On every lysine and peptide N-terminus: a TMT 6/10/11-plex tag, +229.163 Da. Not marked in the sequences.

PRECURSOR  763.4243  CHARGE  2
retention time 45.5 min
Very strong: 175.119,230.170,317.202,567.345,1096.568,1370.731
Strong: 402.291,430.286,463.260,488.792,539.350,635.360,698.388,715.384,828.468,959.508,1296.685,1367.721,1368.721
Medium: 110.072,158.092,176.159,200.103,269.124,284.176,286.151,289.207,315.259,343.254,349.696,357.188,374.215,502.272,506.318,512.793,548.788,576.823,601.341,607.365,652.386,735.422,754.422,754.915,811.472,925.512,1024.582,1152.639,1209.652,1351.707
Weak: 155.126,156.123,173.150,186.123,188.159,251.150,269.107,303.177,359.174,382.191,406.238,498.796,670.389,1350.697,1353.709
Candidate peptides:
1. SLHMINVQAQR (prob. 99%)
PTMs: only the fixed ones | Chemical formula: C62[13C]4H113N20[15N]O18S | Explained intensity: 68% | Bonds covered: 10 of 10 | Neutral mass: 1524.834 Da | Order not fixed by the main ion series: none
Explained peaks: imm. H at 110.07 | y1-17 at 158.09 | y1 at 175.12 | int. QA at 200.10 | intact tag at 230.17 | int. LH at 251.15 | int. HM at 269.11 | y2-17 at 286.15 | a1 at 289.21 | y2 at 303.18 | b1 at 317.20 | y3-17 at 357.19 | int. MIN at 359.17 | y3 at 374.22 | int. LHM at 382.19 | a2 at 402.29 | b5^2 at 406.24 | b2 at 430.29 | b6^2 at 463.26 | y4 at 502.27 | b7^2 at 512.79 | a3 at 539.35 | y9^2 at 548.79 | b3 at 567.35 | b8^2 at 576.82 | y5 at 601.34 | a4 at 670.39 | b4 at 698.39 | y6 at 715.38 | parent-18^2 at 754.42 | parent-17^2 at 754.92 | b5 at 811.47 | y7 at 828.47 | b6 at 925.51 | y8 at 959.51 | b7 at 1024.58 | y9 at 1096.57 | b8 at 1152.64 | y10 at 1209.65

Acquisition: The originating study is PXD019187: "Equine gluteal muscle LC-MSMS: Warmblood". Taxonomy: Equus caballus. The study asks which molecular changes drive myofibrillar myopathy (MFM) in Warmblood horses. Gluteus medius biopsies from 5 MFM and 4 control Warmblood horses were profiled by TMT10 quantitative proteomics alongside a separate mRNA-seq dataset. Conditions of this sample: strain: Warmblood; material: gluteus medius muscle; mixed groups: myofibrillar myopathy and control horses in one TMT10 set; extract: RIPA buffer protein extract, tryptic peptides. Protease for the digest: trypsin. The mass spectrometer was Q Exactive HF.